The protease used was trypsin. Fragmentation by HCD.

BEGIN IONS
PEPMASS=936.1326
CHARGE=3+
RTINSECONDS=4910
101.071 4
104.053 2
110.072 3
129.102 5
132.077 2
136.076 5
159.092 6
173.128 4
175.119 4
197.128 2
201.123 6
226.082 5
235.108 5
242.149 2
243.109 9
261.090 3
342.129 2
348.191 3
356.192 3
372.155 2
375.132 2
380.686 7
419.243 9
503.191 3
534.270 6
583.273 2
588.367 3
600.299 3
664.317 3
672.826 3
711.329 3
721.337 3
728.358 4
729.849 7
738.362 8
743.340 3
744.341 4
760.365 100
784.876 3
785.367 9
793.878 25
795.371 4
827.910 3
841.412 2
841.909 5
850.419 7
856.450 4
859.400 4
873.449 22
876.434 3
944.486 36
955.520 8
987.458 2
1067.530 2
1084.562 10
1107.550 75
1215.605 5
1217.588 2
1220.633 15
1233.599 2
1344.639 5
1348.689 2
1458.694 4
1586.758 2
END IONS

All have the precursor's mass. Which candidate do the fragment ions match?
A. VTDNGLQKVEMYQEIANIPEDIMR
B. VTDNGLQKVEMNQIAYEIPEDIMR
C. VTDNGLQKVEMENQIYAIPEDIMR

Candidate C. b and y ions matched in the spectrum: 13 for A, 14 for B and 24 for C.

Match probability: 99%
Ion assignments:
| m/z | ion |
|---|---|
| 175.119 | y1 |
| 419.243 | y3 |
| 534.270 | y4 |
| 760.365 | y6 |
| 380.686 | y6^2 |
| 873.449 | y7 |
| 944.486 | y8 |
| 1107.550 | y9 |
| 1220.633 | y10 |
| 1348.689 | y11 |
| 201.123 | b2 |
| 600.299 | b6 |
| 728.358 | b7 |
| 856.450 | b8 |
| 955.520 | b9 |
| 1084.562 | b10 |
| 1215.605 | b11 |
| 1344.639 | b12 |
| 672.826 | b12^2 |
| 1458.694 | b13 |
| 729.849 | b13^2 |
| 1586.758 | b14 |
| 793.878 | b14^2 |
| 850.419 | b15^2 |
| 743.340 | y6-NH3 |
| 583.273 | b6-NH3 |
| 711.329 | b7-NH3 |
| 1067.530 | b10-NH3 |
| 664.317 | b12-NH3^2 |
| 721.337 | b13-NH3^2 |
| 784.876 | b14-H2O^2 |
| 785.367 | b14-NH3^2 |
| 841.412 | b15-H2O^2 |
| 841.909 | b15-NH3^2 |
| 173.128 | a2 |
| 235.108 | int(YA) |
| 242.149 | int(LQ) |
| 243.109 | int(NQ) |
| 261.090 | int(EM) |
| 342.129 | int(PED) |
| 348.191 | int(IYA) |
| 356.192 | int(NQI) |
| 375.132 | int(MEN) |
| 503.191 | int(MENQ) |
| 101.071 | imm(Q) |
| 104.053 | imm(M) |
| 136.076 | imm(Y) |